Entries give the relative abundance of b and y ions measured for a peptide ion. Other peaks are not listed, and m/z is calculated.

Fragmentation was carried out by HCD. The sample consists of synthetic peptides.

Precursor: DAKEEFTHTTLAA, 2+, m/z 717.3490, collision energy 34
161.092(64) <y2>
187.071(31) <b2>
274.176(15) <y3>
315.166(28) <b3>
375.224(3) <y4>
444.209(85) <b4>
479.717(92) <b8(2+)>
530.241(100) <b9(2+)>
573.251(38) <b5>
580.765(74) <b10(2+)>
613.330(26) <y6>
624.317(10) <y11(2+)>
637.307(23) <b11(2+)>
672.825(10) <b12(2+)>
714.378(10) <y7>
720.320(15) <b6>
821.368(36) <b7>
861.446(8) <y8>
958.427(33) <b8>
990.489(15) <y9>
1059.474(13) <b9>
1119.532(21) <y10>
1160.522(13) <b10>
1273.606(3) <b11>

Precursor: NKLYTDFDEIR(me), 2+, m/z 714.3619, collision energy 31
189.135(9) <y1>
243.145(33) <b2>
302.219(5) <y2>
356.229(36) <b3>
431.261(10) <y3>
519.293(9) <b4>
546.288(4) <y4>
620.340(1) <b5>
657.340(9) <y10(2+)>
693.357(14) <y5>
808.384(14) <y6>
909.431(45) <y7>
1072.495(100) <y8>
1185.579(64) <y9>

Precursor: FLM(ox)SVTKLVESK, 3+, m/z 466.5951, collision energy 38
147.113(40) <y1>
234.145(100) <y2>
261.160(19) <b2>
352.221(3) <y6(2+)>
363.187(26) <y3>
402.745(7) <y7(2+)>
408.195(8) <b3>
452.279(8) <y8(2+)>
462.256(41) <y4>
495.227(2) <b4>
495.795(10) <y9(2+)>
569.313(14) <y10(2+)>
575.340(45) <y5>
625.855(4) <y11(2+)>
703.435(20) <y6>
804.483(38) <y7>
903.551(11) <y8>
990.583(21) <y9>

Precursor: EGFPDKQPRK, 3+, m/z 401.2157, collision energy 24
147.113(1) <y1>
187.071(2) <b2>
200.637(2) <y3(2+)>
328.714(16) <y5(2+)>
386.227(14) <y6(2+)>
400.267(16) <y3>
434.754(100) <y7(2+)>
508.288(9) <y8(2+)>
528.267(2) <b9(2+)>
528.325(3) <y4>
536.799(11) <y9(2+)>
656.420(2) <y5>
674.314(1) <b6>
771.447(2) <y6>

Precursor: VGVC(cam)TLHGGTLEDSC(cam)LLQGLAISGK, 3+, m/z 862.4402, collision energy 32
147.113(25) <y1>
157.097(6) <b2>
204.134(22) <y2>
291.166(100) <y3>
404.250(32) <y4>
475.287(42) <y5>
588.372(10) <y6>
612.806(16) <b12(2+)>
645.393(97) <y7>
670.319(35) <b13(2+)>
713.835(18) <b14(2+)>
767.387(19) <b7>
773.452(52) <y8>
793.851(7) <b15(2+)>
886.536(76) <y9>
982.477(17) <b10>
999.620(20) <y10>
1095.562(22) <b11>
1224.604(21) <b12>
1339.631(18) <b13>
1426.663(15) <b14>
1586.694(7) <b15>

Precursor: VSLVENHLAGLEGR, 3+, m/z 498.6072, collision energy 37
175.119(7) <y1>
187.108(16) <b2>
232.140(30) <y2>
300.192(6) <b3>
361.183(6) <y3>
426.738(17) <y8(2+)>
474.267(3) <y4>
483.759(8) <y9(2+)>
531.289(35) <y5>
548.281(11) <y10(2+)>
597.815(18) <y11(2+)>
602.326(100) <y6>
654.357(6) <y12(2+)>
697.873(9) <y13(2+)>
715.410(63) <y7>
852.469(23) <y8>
966.512(18) <y9>
1095.554(20) <y10>
1194.623(6) <y11>

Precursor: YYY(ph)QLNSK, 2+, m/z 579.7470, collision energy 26
147.113(4) <y1>
234.145(10) <y2>
327.134(19) <b2>
348.188(14) <y3>
461.272(10) <y4>
498.215(34) <y7(2+)>
570.164(12) <b3>
589.330(13) <y5>
698.222(7) <b4>
811.306(4) <b5>
832.360(100) <y6>
925.349(2) <b6>
995.423(33) <y7>
1012.381(1) <b7>

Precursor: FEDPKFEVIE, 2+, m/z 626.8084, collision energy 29
148.060(59) <y1>
261.145(41) <y2>
277.118(27) <b2>
392.145(12) <b3>
447.206(6) <b7(2+)>
496.740(10) <b8(2+)>
617.293(7) <b5>
764.361(5) <b6>
861.472(25) <y7>
893.404(31) <b7>
976.499(11) <y8>
992.472(100) <b8>
1105.541(17) <y9>

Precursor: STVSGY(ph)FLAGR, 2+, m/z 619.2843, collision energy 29
175.119(2) <y1>
189.087(15) <b2>
232.140(9) <y2>
288.155(3) <b3>
303.178(10) <y3>
375.187(3) <b4>
416.262(5) <y4>
432.194(3) <y7(2+)>
475.710(15) <y8(2+)>
525.244(12) <y9(2+)>
563.330(8) <y5>
806.360(9) <y6>
863.381(40) <y7>
950.413(100) <y8>
1049.482(20) <y9>